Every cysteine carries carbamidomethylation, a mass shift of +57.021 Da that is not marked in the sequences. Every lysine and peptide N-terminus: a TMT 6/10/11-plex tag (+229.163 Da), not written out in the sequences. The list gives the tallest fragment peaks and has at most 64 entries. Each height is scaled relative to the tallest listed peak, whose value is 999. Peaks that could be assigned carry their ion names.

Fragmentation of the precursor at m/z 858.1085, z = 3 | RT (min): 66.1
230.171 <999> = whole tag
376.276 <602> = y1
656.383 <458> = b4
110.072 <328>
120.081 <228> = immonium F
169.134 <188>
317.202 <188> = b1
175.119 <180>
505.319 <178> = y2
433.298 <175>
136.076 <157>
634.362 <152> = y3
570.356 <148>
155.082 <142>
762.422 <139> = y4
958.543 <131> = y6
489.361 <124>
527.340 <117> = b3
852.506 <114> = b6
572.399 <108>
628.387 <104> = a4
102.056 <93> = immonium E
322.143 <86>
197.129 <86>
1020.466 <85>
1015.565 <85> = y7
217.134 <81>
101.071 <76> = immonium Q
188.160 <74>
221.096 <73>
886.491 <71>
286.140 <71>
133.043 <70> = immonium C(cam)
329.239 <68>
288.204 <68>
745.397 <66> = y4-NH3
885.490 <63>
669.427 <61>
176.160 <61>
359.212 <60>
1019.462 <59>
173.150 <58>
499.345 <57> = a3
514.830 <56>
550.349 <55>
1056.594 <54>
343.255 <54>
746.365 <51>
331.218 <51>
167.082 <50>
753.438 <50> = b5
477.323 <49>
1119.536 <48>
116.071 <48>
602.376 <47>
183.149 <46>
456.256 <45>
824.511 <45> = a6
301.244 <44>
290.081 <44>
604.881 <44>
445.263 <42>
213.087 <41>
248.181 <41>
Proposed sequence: SPLEPVCEDGPFGPVQEEK
Confidence: 0.99
PTMs: only the fixed ones; Molecular formula: C108[13C]8H180N24[15N]2O37S; Calculated monoisotopic mass: 2571.2933 Da; Precursor error: +4.0 ppm; Bonds covered: 11 of 18; From protein: TBC1 domain family member 1 (Tbc1d1, Q60949)

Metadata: The origin of the sample is Mus musculus. Recorded for this sample: material: skeletal muscle. Protease used: trypsin. Analysis was carried out on Q Exactive HF.